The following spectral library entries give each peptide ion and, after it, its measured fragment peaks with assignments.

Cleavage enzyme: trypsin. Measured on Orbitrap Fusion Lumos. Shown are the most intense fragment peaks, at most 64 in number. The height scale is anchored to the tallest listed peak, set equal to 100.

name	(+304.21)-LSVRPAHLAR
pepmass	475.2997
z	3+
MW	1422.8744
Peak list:
110.071: 10 [imm(H)], 175.119: 36 [y1], 221.639: 2, 226.822: 19, 229.128: 2 [y2-NH3], 229.167: 3, 230.166: 4, 246.155: 4 [y2], 248.652: 5 [y4 2+], 251.149: 3 [int. HL]
257.161: 3, 261.169: 3, 305.214: 6 [intact tag], 323.225: 3, 332.696: 5 [y6 2+], 348.254: 3, 355.887: 3, 359.240: 7 [y3], 376.251: 16, 377.775: 3
380.753: 8 [b4 2+], 390.301: 4 [a1], 418.298: 15 [b1], 439.260: 4, 447.324: 7, 453.258: 5, 464.799: 12 [b6 2+], 469.623: 10 [parent-NH3 3+], 496.299: 10 [y4], 503.794: 4 [y9 2+]
505.329: 18 [b2], 509.798: 3, 519.330: 10, 533.327: 33 [b7 2+], 567.333: 5 [y5], 575.869: 5, 589.870: 7 [b8 2+], 597.859: 4, 623.364: 16, 631.875: 50
632.374: 100, 633.879: 63, 664.387: 56 [y6], 743.467: 6 [b4-NH3], 803.463: 8 [y7-NH3], 902.525: 6 [y8-NH3], 904.513: 3, 905.507: 4, 908.516: 3, 946.548: 4
989.562: 26 [y9-NH3], 1017.588: 2, 1018.591: 3, 1061.635: 6, 1064.636: 3, 1088.631: 4, 1089.620: 5, 1092.633: 3, 1102.630: 3, 1106.646: 3
1109.641: 3, 1156.126: 2, 1229.709: 3, 1231.725: 3
How sure: 0.99

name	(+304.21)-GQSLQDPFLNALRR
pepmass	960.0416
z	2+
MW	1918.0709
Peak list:
175.118: 15 [y1], 201.067: 3, 226.815: 45, 226.831: 19, 230.168: 4, 305.213: 5 [intact tag], 334.694: 3, 362.236: 4 [b1], 390.303: 7, 418.296: 7
490.294: 7 [b2], 493.794: 5 [y8 2+], 507.935: 3, 563.607: 5, 577.322: 5 [b3], 626.395: 8, 661.401: 5, 690.408: 6 [b4], 702.543: 4, 745.282: 4
761.418: 3, 774.477: 4, 812.470: 23, 817.458: 7, 818.465: 11 [b5], 830.484: 24, 872.988: 5 [b13 2+], 881.988: 17, 930.026: 9, 933.492: 93 [b6]
951.037: 18 [parent-H2O 2+], 951.529: 53 [parent-NH3 2+], 969.558: 24 [y8-NH3], 986.585: 100 [y8], 1045.570: 6, 1102.666: 5, 1103.566: 3, 1144.643: 5, 1481.308: 3, 1501.822: 4
1740.914: 5, 1744.959: 13 [b13], 1756.968: 14, 1757.981: 18, 1758.953: 8, 1759.985: 6, 1761.980: 10, 1762.982: 16, 1895.607: 4
How sure: 0.99